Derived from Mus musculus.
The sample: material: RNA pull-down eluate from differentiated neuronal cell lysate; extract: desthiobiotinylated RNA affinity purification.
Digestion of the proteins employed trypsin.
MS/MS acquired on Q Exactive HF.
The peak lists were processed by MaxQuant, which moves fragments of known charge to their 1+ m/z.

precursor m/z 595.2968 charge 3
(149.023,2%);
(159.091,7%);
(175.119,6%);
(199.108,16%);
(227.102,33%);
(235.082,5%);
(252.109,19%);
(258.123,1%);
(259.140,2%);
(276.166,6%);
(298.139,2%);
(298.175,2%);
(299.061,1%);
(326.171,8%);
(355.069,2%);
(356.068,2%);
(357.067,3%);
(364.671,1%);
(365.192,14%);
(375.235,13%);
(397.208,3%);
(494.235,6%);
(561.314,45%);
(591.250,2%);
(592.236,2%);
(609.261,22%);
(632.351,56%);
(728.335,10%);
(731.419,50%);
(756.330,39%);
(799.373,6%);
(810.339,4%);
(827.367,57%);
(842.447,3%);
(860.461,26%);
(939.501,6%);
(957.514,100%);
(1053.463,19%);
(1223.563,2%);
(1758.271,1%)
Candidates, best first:
1. NHIEDFAPEVAWVTR	confident, 99%
Chemical formula: C81H118N22O24
Monoisotopic mass: 1782.8689 Da
Precursor error: -0.2 ppm
Explained intensity: 98%
Protein: Bifunctional glutamate/proline--tRNA ligase (Eprs1, Q8CGC7)
Order taken from the database: N1-H2
Assignments:
159.091 → imm. W
175.119 → y1
199.108 → internal-PE-CO
227.102 → internal-PE
235.082 → b2-NH3
252.109 → b2
258.123 → internal-AW
259.140 → y2-NH3
276.166 → y2
298.139 → internal-APE
326.171 → internal-PEV
365.192 → b3
375.235 → y3
397.208 → internal-APEV
494.235 → b4
561.314 → y4
591.250 → b5-H2O
592.236 → b5-NH3
609.261 → b5
632.351 → y5
728.335 → a6
731.419 → y6
756.330 → b6
799.373 → a7
810.339 → b7-NH3
827.367 → b7
842.447 → y7-H2O
860.461 → y7
939.501 → y8-H2O
957.514 → y8
1053.463 → b9
1223.563 → b11